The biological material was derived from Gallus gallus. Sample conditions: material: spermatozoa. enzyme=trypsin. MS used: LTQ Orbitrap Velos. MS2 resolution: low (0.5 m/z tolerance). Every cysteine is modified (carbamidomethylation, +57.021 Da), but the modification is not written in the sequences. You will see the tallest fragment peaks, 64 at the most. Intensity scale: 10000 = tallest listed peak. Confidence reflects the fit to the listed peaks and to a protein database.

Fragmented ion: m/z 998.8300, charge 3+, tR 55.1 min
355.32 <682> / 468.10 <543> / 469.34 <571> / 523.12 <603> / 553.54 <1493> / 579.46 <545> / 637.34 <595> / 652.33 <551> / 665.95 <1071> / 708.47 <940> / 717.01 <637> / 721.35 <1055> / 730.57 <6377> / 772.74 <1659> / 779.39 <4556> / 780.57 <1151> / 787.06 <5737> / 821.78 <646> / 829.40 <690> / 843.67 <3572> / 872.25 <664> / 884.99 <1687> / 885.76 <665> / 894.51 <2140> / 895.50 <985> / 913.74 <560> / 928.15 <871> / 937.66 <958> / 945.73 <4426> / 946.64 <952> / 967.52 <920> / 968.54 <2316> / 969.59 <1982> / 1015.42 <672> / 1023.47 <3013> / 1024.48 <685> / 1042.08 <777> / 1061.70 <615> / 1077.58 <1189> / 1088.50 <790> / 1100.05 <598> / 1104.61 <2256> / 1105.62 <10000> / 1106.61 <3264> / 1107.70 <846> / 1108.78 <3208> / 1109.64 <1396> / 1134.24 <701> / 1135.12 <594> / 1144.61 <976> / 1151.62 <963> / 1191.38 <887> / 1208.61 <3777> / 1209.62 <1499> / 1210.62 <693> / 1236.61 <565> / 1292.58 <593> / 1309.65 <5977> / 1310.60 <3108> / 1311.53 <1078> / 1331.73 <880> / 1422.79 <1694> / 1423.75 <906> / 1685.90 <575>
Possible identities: {"TGTYRQ[Deamidated]LFHPEQLITGKEDAANNYAR": "favoured, 75%", "TGTYRQLFHPEQ[Deamidated]LITGKEDAANNYAR": "outside chance, 10%"}
Observed mass: 2993.468 Da
Peaks accounted for (best match): 553.54 (b9(2+)) | 579.46 (b5) | 637.34 (y5) | 708.47 (y6 or b6) | 730.57 (b12(2+)) | 779.39 (y7) | 780.57 (y7 isotope) | 787.06 (b13(2+)) | 843.67 (b14(2+)) | 884.99 (b15-H2O(2+)) | 894.51 (y8) | 895.50 (y8 isotope) | 913.74 (b16-H2O(2+)) | 945.73 (y17(2+)) | 968.54 (b8) | 1023.47 (y9) | 1024.48 (y9 isotope) | 1042.08 (b18-H2O(2+)) | 1077.58 (a9) | 1088.50 (b9-NH3) | 1105.62 (b9) | 1106.61 (b9 isotope) | 1108.78 (b19(2+)) | 1151.62 (y10) | 1208.61 (y11) | 1209.62 (y11 isotope) | 1236.61 (b22(2+)) | 1292.58 (y12-NH3) | 1309.65 (y12) | 1310.60 (y12 isotope) | 1331.73 (b11) | 1422.79 (y13) | 1423.75 (y13 isotope) | 1685.90 (b14)